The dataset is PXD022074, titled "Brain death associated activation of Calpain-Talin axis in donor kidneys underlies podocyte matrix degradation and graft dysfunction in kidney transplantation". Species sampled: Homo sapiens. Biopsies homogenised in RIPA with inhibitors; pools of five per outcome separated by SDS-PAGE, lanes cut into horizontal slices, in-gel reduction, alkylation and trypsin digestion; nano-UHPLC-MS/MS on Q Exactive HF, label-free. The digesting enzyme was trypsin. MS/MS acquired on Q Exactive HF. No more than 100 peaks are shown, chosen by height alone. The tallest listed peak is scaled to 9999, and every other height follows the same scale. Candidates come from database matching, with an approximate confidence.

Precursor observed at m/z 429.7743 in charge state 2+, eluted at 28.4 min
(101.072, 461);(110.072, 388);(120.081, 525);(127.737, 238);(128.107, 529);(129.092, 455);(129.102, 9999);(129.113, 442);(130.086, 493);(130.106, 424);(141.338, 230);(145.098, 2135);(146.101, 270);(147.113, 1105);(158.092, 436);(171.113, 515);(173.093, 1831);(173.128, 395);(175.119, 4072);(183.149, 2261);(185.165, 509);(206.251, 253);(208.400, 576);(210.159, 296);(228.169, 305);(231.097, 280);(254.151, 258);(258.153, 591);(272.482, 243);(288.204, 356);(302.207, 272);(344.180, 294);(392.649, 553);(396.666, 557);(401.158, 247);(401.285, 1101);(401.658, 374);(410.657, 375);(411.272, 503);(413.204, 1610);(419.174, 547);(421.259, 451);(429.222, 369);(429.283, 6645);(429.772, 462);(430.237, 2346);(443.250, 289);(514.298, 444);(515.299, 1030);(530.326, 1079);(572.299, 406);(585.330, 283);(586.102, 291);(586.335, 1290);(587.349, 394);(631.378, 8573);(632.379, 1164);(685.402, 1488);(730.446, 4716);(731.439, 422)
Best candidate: KVTELLR
Estimated confidence: 99%
Next best: none
Mods: none | Elemental formula: C38H71N11O11 | Calculated mass: 857.5335 Da | Precursor mass error: +0.7 ppm | Backbone bonds with an ion: 6 of 6 | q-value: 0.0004 | Residues whose order the peaks leave open: none
Explained peaks: 631.378 y5, 730.446 y6, 175.119 y1, 632.379 y5 iso1, 401.285 y3, 530.326 y4, 429.772 precursor^2, 421.259 precursor-17^2, 129.113 immonium R, 158.092 y1-17, 288.204 y2, 228.169 b2, 210.159 b2-18, 344.180 int(TEL), 443.250 int(VTEL)